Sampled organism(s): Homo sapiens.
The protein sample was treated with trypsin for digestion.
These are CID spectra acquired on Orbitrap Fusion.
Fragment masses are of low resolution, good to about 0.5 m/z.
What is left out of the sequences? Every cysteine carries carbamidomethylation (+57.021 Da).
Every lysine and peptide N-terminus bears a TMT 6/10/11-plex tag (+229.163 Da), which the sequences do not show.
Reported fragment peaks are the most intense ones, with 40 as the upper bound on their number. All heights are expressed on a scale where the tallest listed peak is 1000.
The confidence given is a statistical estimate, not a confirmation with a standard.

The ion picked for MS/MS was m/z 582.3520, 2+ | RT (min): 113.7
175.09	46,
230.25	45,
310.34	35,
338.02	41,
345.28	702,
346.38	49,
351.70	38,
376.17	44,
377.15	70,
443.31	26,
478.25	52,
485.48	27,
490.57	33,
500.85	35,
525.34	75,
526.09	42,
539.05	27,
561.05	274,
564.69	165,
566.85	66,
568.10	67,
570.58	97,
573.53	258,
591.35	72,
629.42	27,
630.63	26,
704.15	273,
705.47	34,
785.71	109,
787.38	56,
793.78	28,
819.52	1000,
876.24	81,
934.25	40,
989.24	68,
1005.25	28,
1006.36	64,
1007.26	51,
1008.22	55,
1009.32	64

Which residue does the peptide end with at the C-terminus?
It is arginine (R).

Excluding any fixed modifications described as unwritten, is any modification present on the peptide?
The answer is no.

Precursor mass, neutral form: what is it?
1162.689 Da, where the mass equals 2 times (m/z − 1.00728).

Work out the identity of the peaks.
mz,ion
175.09,y1
345.28,y3
787.38,y7
377.15,b1
478.25,b2
591.35,b3
704.15,b4
819.52,b5
876.24,b6
443.31,y4-NH3

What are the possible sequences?
FTLIDGIR
Probability: 99%

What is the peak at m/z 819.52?
m/z 819.52 is assigned as b5, that is, the first 5 residues (FTLID), charge 1+.

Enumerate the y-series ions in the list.
y1, y3 and y7.

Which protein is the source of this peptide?
Protein FAM83D (FAM83D, Q9H4H8), residues 245 to 252.